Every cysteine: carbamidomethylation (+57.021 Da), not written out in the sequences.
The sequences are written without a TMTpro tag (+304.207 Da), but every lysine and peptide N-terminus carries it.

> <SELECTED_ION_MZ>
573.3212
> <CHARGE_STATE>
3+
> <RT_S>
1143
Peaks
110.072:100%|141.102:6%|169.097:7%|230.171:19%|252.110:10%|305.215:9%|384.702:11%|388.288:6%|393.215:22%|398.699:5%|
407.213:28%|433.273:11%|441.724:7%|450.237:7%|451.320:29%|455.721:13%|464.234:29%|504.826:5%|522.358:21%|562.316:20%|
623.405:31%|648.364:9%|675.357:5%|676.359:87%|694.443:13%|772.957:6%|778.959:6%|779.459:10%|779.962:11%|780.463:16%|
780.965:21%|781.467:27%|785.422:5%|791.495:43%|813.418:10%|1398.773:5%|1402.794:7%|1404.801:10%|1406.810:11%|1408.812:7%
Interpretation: GAENHNPATAK
ID confidence: almost certain
Molecular formula: C61[13C]14H122N18[15N]4O23
Calculated mass: 1716.9404 Da
Precursor mass error: +0.8 ppm
Cleavages seen: 9 of 10
Peak identities: 451.320 -> y1 +K | 522.358 -> y2 +A | 623.405 -> y3 +T | 694.443 -> y4 +A | 791.495 -> y5 +P | 433.273 -> b2 +GA | 562.316 -> b3 +E | 676.359 -> b4 +N | 813.418 -> b5 +H | 407.213 -> b5^2+ | 464.234 -> b6^2+ +N | 398.699 -> b5-17^2+ | 455.721 -> b6-17^2+ | 648.364 -> a4 | 785.422 -> a5 | 141.102 -> internal-PA-28 | 169.097 -> internal-PA | 252.110 -> internal-NH | 110.072 -> immonium H | 305.215 -> whole tag

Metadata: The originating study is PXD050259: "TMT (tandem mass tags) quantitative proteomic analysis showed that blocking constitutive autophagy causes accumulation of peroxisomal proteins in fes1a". Sample source (organism): Arabidopsis thaliana. Recorded for this sample: material: seedlings; medium: MS solid medium. For digestion, trypsin was used. For these measurements the instrument was Q Exactive HF and fragmentation was done by HCD.